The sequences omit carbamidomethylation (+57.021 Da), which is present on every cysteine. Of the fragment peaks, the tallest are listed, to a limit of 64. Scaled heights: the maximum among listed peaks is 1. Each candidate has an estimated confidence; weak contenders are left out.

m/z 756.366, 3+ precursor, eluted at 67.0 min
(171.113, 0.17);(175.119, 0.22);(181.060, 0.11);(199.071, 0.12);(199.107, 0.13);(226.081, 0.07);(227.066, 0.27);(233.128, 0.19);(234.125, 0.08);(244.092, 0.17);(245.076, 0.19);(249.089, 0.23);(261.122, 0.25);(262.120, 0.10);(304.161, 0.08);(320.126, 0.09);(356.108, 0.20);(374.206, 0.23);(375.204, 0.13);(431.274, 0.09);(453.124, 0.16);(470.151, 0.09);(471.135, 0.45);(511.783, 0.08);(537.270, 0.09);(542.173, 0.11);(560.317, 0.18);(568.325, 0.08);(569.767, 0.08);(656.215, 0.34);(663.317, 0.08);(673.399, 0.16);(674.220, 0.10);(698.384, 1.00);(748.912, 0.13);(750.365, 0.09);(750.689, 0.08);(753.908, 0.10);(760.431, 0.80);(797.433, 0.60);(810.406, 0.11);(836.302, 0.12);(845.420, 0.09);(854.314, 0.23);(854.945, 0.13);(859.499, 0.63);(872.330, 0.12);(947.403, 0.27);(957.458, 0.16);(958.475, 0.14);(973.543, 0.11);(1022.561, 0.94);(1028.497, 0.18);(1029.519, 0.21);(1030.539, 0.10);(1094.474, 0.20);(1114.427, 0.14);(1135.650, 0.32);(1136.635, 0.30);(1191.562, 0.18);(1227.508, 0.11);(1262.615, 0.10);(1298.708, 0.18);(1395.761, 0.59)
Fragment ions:
175.119 → y1
431.274 → y3
560.317 → y4
673.399 → y5
760.431 → y6
859.499 → y7
1022.561 → y8
511.783 → y8++
1135.650 → y9
568.325 → y9++
1298.708 → y10
1395.761 → y11
698.384 → y11++
748.912 → y12++
797.433 → y13++
854.945 → y14++
244.092 → b2
674.220 → b6
872.330 → b8
226.081 → b2-H2O
227.066 → b2-NH3
356.108 → b3-NH3
470.151 → b4-H2O
471.135 → b4-NH3
542.173 → b5-NH3
656.215 → b6-H2O
854.314 → b8-H2O
1114.427 → b10-H2O
1227.508 → b11-H2O
750.365 → precursor-H2O+++
750.689 → precursor-NH3+++
171.113 → PT-CO internal
199.107 → PT internal
233.128 → PY-CO internal
245.076 → DE internal
261.122 → PY internal
374.206 → PYL internal
537.270 → PYLY internal
Best candidate: QDEDADPTPYLYVSLEQKR - 0.99
Mods: none
Elemental formula: C99H151N25O36
Share of listed intensity explained: 73%
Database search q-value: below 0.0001
Neutral mass: 2266.076 Da
Order not fixed by the main ion series: Q1-D2, E3-A5, Q17-K18

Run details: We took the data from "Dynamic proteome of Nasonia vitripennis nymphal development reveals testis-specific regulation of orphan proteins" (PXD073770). Sample species: Nasonia vitripennis. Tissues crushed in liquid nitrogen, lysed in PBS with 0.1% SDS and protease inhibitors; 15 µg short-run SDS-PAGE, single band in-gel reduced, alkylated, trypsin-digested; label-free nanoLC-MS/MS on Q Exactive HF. Proteolysis: trypsin. Measurements were performed with Q Exactive HF as the instrument.